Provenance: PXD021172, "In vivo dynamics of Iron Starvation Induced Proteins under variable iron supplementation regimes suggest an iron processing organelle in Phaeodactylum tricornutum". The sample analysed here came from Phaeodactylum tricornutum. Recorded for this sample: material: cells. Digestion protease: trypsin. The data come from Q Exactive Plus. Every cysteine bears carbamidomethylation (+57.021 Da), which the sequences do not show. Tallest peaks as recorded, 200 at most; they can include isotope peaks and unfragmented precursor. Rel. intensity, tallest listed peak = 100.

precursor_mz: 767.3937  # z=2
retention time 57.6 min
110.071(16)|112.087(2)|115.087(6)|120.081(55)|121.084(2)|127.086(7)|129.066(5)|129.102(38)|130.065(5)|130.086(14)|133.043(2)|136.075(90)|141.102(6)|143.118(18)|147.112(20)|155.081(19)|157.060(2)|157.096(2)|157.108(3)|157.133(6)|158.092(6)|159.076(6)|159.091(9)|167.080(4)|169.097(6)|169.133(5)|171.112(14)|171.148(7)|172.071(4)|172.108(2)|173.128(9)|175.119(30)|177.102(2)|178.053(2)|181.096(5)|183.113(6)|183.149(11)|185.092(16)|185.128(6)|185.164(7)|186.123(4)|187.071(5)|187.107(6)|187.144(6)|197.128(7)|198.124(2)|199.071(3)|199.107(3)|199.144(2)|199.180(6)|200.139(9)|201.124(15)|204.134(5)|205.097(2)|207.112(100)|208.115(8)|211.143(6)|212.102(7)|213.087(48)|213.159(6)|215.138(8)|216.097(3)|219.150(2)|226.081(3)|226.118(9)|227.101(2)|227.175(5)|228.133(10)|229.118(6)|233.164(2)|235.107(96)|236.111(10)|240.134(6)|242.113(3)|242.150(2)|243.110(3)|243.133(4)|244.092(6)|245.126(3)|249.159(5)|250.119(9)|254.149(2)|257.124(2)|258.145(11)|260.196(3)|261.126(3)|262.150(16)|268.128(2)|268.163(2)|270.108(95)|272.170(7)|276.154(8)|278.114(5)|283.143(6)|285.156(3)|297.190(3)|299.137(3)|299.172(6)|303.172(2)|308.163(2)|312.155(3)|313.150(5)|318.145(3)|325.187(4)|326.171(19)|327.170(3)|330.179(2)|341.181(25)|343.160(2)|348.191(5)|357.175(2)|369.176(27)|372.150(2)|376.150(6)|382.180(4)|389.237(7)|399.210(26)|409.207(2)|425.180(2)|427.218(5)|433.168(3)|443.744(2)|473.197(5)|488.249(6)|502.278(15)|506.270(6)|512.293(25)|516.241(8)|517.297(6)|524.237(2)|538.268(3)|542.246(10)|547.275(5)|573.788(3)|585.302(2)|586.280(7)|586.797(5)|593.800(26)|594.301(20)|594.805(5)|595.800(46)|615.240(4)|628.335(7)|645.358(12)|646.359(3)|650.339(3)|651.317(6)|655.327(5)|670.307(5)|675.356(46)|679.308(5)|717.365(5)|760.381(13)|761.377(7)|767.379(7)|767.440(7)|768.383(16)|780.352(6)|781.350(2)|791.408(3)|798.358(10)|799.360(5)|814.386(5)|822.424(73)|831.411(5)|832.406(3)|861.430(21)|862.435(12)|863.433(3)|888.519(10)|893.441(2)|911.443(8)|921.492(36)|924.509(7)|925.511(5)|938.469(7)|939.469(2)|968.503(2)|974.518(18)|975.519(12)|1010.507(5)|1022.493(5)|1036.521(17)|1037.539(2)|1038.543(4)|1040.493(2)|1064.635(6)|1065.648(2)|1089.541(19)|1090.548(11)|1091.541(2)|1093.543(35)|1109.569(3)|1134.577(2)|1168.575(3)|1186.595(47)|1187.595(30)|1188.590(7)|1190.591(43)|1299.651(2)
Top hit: SFLPDLTDQQIEK
Confidence: 99%
Theoretical neutral mass: 1532.7722 Da | Bonds covered: 11 of 12 | Observed mass: 1532.773 Da | Order not fixed by the main ion series: S1-F2
Fragment assignments: 147.11 is y1, 276.15 is y2, 389.24 is y3, 517.30 is y4, 645.36 is y5, 760.38 is y6, 861.43 is y7, 974.52 is y8, 1089.54 is y9, 1186.60 is y10, 593.80 is y10++, 650.34 is y11++, 235.11 is b2, 348.19 is b3, 129.10 is y1-H2O, 130.09 is y1-NH3, 258.15 is y2-H2O, 628.34 is y5-NH3, 1168.58 is y10-H2O, 330.18 is b3-H2O, 207.11 is a2, 326.17 is int LPD, 372.15 is int DQQ, 427.22 is int PDLT, 473.20 is int TDQQ, 542.25 is int PDLTD, 670.31 is int PDLTDQ, 120.08 is Imm-F, 121.08 is Imm-F isotope, 208.12 is a2 isotope, 236.11 is b2 isotope, 594.30 is y10++ isotope, 594.81 is y10++ 2nd isotope, 646.36 is y5 isotope, 862.44 is y7 isotope, 863.43 is y7 2nd isotope, 975.52 is y8 isotope, 1090.55 is y9 isotope, 1187.60 is y10 isotope, 1188.59 is y10 2nd isotope